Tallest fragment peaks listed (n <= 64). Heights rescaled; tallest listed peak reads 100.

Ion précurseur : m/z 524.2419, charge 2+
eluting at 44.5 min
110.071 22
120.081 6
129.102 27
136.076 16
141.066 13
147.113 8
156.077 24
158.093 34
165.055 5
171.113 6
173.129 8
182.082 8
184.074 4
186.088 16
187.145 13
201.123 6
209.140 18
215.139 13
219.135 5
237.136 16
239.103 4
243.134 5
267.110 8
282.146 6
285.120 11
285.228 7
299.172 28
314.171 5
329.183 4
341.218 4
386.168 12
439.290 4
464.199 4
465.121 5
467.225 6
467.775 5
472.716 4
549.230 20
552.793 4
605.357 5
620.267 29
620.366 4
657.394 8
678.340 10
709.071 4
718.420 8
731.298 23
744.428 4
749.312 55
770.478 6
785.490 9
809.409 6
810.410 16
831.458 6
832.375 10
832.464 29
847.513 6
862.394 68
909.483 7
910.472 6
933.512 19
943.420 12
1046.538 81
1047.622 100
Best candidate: NAIEAYTEH
Certainty: 99%
Modified residues: none
Calculated mass: 1046.4669 Da
Mass error: +2.2 ppm
Intensity explained: 40%
Taxon: Homo sapiens
Observed mass: 1046.469 Da
Annotated peaks: {"156.077": "y1", "285.120": "y2", "386.168": "y3", "549.230": "y4", "620.267": "y5", "749.312": "y6", "862.394": "y7", "186.088": "b2", "299.172": "b3", "267.110": "y2-H2O", "731.298": "y6-H2O", "282.146": "b3-NH3", "158.093": "a2", "314.171": "internal-AIE", "110.071": "immonium H", "136.076": "immonium Y"}

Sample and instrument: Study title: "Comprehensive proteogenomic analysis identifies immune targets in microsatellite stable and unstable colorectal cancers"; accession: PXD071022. This one is from Homo sapiens. Was there a digestion step? No, the peptides were measured without protease treatment. Instrument | Orbitrap Ascend.